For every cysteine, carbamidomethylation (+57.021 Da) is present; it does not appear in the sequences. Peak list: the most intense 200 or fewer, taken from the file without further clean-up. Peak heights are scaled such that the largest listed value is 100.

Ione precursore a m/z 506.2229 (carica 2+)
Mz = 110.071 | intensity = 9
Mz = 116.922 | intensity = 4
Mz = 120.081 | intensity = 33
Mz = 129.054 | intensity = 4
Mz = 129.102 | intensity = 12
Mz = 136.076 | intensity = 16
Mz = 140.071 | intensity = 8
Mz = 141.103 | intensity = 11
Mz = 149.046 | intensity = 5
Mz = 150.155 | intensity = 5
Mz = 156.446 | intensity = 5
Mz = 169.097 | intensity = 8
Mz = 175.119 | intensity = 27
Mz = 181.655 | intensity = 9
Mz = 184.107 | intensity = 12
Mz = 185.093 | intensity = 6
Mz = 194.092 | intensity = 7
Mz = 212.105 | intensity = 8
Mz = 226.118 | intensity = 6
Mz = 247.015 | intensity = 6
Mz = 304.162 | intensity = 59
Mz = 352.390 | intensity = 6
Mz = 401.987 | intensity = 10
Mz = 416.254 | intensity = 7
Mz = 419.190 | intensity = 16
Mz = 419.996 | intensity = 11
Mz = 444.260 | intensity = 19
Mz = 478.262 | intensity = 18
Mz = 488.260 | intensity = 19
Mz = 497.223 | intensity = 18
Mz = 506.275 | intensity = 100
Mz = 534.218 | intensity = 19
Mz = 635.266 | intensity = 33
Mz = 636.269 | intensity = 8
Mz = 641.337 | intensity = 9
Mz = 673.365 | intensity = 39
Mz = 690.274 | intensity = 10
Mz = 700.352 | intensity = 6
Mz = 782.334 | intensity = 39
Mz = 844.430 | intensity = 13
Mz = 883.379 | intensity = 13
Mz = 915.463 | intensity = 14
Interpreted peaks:
| m/z | ion |
|---|---|
| 175.12 | y1 +R |
| 304.16 | y2 +E |
| 419.19 | y3 +D |
| 534.22 | y4 +D |
| 635.27 | y5 +T |
| 782.33 | y6 +F |
| 883.38 | y7 +T |
| 212.11 | b2-H2O |
| 690.27 | b6-H2O |
| 497.22 | parent-H2O++ |
| 120.08 | immonium F |
| 636.27 | y5 M+1 |
Proposed peptide: QTFTDDER
Match probability: 99%
Chemical formula: C41H62N12O18 | Bond coverage: 7 of 7 | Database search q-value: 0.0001 | Source protein: Probable aminotransferase Rv3329 (Rv3329, O53379) | Observed mass: 1010.431 Da | Order not shown by the fragments: none

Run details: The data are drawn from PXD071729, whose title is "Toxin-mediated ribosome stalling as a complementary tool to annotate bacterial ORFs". The biological material was derived from Mycobacterium tuberculosis H37Rv. Digested with trypsin. The data come from Orbitrap Eclipse.